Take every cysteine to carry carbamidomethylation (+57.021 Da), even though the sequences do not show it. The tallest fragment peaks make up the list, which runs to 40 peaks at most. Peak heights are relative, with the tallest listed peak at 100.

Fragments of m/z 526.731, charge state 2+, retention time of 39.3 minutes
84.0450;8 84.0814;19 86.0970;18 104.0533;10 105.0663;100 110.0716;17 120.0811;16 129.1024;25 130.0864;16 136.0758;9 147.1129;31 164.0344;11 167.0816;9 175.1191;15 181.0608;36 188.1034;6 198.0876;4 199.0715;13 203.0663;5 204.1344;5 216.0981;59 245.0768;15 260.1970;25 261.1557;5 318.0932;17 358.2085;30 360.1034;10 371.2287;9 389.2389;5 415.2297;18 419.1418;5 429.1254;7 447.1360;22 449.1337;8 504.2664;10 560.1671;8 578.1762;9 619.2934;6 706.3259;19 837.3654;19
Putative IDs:
1. SQMSDDEIK, almost certain, 99%
PTMs: none | Theoretical neutral mass: 1051.4492 Da | Matched intensity: 53% | Bonds covered: 7 of 8 | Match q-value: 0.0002 | Protein match: Probable uridylyltransferase SAV2171 (SAV2171, Q99S95) | Position in protein: 71-79 | Protein's organism: Staphylococcus aureus | Order taken from the database: S1-Q2
Peaks accounted for:
147.1129 → y1+
260.1970 → y2+
389.2389 → y3+
504.2664 → y4+
619.2934 → y5+
706.3259 → y6+
837.3654 → y7+
216.0981 → b2+
129.1024 → y1-H2O+
130.0864 → y1-NH3+
371.2287 → y3-H2O+
198.0876 → b2-H2O+
199.0715 → b2-NH3+
188.1034 → a2+
318.0932 → internal-SDD
360.1034 → internal-DDE
447.1360 → internal-SDDE
449.1337 → internal-MSDD
84.0450 → imm(E-H2O)
84.0814 → imm(K-NH3)
86.0970 → imm(L/I)
104.0533 → imm(M)

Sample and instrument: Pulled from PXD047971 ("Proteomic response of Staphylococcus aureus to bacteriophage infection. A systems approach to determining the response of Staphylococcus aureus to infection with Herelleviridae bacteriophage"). The analysed material came from Staphylococcus aureus. The digestion used trypsin. Recorded on Q Exactive HF.